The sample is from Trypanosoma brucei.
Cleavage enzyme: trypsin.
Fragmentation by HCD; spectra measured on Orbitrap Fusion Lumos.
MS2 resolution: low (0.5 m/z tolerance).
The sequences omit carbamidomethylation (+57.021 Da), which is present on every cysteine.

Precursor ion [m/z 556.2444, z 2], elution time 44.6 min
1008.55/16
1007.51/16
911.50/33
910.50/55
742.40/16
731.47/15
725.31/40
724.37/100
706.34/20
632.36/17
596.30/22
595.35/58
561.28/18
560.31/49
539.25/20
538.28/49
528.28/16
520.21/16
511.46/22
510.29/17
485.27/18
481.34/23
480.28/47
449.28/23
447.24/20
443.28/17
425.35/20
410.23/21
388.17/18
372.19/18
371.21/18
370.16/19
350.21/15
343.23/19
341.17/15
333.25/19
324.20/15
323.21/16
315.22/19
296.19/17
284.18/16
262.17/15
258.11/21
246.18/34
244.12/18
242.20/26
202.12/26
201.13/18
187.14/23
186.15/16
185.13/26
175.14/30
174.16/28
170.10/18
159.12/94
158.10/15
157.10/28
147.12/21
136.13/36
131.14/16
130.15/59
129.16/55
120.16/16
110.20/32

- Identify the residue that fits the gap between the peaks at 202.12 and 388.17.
  A residue mass of 186.08, that of tryptophan (W), matches the observed gap of 186.05.

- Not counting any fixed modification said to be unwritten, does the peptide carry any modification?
  No, nothing to report.

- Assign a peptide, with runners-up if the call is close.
  NSWEDFTGR
Probability correct: 0.99
Could also be: none in contention

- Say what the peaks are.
  175.14 y1 | 333.25 y3 | 480.28 y4 | 595.35 y5 | 724.37 y6 | 910.50 y7 | 202.12 b2 | 388.17 b3 | 632.36 b5 | 157.10 y1-18 | 315.22 y3-18 | 706.34 y6-18 | 185.13 b2-17 | 370.16 b3-18 | 174.16 a2 | 120.16 imm F | 159.12 imm W | 596.30 y5 isotope | 725.31 y6 isotope | 911.50 y7 isotope

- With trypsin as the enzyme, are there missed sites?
  None present.